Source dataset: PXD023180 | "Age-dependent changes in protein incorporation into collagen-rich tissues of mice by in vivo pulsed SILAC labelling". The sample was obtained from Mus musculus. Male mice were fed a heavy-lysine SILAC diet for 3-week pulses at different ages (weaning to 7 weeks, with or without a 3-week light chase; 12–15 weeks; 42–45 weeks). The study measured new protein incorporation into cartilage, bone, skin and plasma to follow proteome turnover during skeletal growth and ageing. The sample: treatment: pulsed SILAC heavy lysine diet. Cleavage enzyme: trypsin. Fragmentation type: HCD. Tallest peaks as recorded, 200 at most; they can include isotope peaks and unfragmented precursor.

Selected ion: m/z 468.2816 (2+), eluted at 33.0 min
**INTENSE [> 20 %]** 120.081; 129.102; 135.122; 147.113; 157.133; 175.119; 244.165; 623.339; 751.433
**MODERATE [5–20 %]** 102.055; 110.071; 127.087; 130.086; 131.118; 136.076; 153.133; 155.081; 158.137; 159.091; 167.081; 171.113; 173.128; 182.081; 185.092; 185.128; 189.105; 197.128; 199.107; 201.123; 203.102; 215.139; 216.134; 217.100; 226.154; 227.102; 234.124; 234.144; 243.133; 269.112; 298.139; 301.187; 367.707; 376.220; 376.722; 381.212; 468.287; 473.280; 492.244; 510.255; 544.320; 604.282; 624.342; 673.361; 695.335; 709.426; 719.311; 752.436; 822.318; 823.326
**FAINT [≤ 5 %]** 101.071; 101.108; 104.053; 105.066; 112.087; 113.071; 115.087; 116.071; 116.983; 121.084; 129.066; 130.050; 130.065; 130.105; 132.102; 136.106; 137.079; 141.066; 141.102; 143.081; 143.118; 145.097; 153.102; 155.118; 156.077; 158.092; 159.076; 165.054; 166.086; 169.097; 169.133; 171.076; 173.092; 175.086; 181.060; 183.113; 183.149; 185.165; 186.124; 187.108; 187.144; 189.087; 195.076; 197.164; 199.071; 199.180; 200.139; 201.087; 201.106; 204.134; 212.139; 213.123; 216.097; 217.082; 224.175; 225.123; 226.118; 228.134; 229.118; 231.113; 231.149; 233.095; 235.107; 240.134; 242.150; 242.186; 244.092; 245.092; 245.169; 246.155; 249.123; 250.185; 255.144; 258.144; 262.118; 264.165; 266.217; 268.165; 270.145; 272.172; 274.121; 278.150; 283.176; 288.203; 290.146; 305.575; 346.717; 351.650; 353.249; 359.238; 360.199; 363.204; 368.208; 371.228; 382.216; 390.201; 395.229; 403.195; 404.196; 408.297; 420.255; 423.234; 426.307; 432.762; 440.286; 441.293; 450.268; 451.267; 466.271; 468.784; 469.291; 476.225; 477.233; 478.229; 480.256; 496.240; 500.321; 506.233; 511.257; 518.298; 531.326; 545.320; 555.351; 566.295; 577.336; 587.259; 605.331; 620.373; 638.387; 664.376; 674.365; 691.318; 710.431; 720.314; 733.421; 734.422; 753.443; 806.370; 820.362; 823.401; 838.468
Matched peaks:
147.113	y1 +K
234.144	y2 +S
381.212	y3 +F
510.255	y4 +E
623.339	y5 +I
751.433	y6 +K
376.220	y6++
432.762	y7++ +I
185.128	b2 +AI
426.307	b4 +KI
555.351	b5 +E
395.229	b7++ +FS
129.102	y1-H2O
130.086	y1-NH3
216.134	y2-H2O
363.204	y3-H2O
492.244	y4-H2O
605.331	y5-H2O
733.421	y6-H2O
367.707	y6-NH3++
408.297	b4-H2O
157.133	a2
371.228	internal KIE
390.201	internal IEF
477.233	internal IEFS
518.298	internal KIEF
101.108	K immonium
102.055	E immonium
120.081	F immonium
121.084	F immonium 13C
158.137	a2 13C
368.208	y6-NH3++ 13C
376.722	y6++ 13C
382.216	y3 13C
511.257	y4 13C
624.342	y5 13C
734.422	y6-H2O 13C
752.436	y6 13C
753.443	y6 13C2
Assignment: AIKIEFSK
Confidence in the match: confident, 99%
Modified residues: none
Precursor mass error: -0.1 ppm
Intensity explained: 41%
Backbone bonds with an ion: 7 of 7
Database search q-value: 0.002
Protein: Myosin light chain 1/3, skeletal muscle isoform (Myl1, P05977)
Location: 36-43
Species: Mus musculus
Order not shown by the fragments: none